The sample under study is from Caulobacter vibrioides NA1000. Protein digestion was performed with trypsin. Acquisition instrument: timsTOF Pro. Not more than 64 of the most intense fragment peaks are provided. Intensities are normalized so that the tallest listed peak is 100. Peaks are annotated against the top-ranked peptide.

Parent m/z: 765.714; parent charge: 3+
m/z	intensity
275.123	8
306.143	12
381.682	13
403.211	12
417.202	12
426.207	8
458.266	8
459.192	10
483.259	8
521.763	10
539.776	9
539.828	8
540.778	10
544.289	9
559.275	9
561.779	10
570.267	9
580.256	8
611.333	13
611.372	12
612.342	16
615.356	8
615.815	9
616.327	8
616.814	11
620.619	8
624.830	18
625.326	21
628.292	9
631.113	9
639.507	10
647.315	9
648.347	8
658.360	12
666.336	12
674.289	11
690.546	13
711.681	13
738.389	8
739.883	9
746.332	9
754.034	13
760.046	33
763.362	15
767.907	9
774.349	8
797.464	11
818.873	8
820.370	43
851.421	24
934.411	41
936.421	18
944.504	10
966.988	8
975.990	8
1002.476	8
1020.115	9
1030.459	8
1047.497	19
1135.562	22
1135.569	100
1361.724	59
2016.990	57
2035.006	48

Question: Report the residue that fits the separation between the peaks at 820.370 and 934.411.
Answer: A difference of 114.041 is observed; it matches asparagine (N), residue mass 114.043.

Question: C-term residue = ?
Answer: Glutamate, written E.

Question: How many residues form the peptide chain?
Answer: Length: 22 residues.

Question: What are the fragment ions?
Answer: b2 = 275.123 | internal AAY = 306.143 | b7-H2O²⁺ = 381.682 | b4 = 417.202 | b8²⁺ = 426.207 | y9-NH3²⁺ = 459.192 | b10²⁺ = 539.776 | b11-H2O²⁺ = 559.275 | b5 = 580.256 | b12-H2O²⁺ = 615.815 | b12-NH3²⁺ = 616.327 | b12²⁺ = 624.830 | y13²⁺ = 666.336 | b14²⁺ = 738.389 | y7-NH3 = 746.332 | prec-NH3³⁺ = 760.046 | y7 = 763.362 | y8 = 820.370 | b8 = 851.421 | y9 = 934.411 | y19-NH3²⁺ = 966.988 | y10-NH3 = 1030.459 | y10 = 1047.497 | b11 = 1135.562 | b13 = 1361.724 | b20-H2O = 2016.990 | b20 = 2035.006

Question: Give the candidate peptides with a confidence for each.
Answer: HHAAYVTALNGLLNGDDKGSLE
Match confidence: very strong, 99%
Close rivals: none in contention

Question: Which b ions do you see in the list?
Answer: b2, b4, b5, b8, b10, b11, b12, b13, b14 and b20.

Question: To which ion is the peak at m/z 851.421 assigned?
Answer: At m/z 851.421 the ion is b8, which denotes the first 8 residues (HHAAYVTA), charge 1+.

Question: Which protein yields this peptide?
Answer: Superoxide dismutase (CCNA_03672, A0A0H3CDZ7), residues 31 to 52.